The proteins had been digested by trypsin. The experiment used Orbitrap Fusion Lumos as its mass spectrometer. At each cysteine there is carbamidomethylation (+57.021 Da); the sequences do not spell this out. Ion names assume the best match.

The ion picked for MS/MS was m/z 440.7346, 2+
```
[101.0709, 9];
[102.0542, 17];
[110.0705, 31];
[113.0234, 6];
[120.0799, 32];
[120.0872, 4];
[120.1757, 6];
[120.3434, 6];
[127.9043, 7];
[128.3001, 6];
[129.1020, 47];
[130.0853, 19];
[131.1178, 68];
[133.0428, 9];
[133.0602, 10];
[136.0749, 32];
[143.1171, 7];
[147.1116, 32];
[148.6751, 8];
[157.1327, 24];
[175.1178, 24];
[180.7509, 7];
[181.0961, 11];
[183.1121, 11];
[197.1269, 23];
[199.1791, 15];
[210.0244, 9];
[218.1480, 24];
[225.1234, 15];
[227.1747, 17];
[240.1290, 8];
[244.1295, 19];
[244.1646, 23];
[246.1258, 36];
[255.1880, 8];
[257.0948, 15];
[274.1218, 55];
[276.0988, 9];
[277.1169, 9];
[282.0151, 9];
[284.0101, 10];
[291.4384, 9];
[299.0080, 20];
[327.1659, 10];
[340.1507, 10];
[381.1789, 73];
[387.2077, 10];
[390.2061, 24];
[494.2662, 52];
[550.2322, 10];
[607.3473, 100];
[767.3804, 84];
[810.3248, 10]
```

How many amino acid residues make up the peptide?
7 residues in total.

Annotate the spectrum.
607.3473 (y5); 767.3804 (y6); 381.1789 (y3); 274.1218 (b2); 494.2662 (y4); 129.1020 (y1-18); 246.1258 (a2); 147.1116 (y1); 390.2061 (internal-LIM[Dioxidation]); 218.1480 (y2); 130.0853 (y1-17); 227.1747 (internal-LI); 199.1791 (internal-LI-28); 550.2322 (internal-CLIM[Dioxidation]); 387.2077 (b3); 133.0428 (immonium C(cam))

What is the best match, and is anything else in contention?
LCLIM[Dioxidation]AK, 90%

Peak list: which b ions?
b2 and b3.

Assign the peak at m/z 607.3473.
At m/z 607.3473: y5, corresponding to the last 5 residues (LIMAK), charge 1+.

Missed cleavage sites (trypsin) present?
Zero missed sites.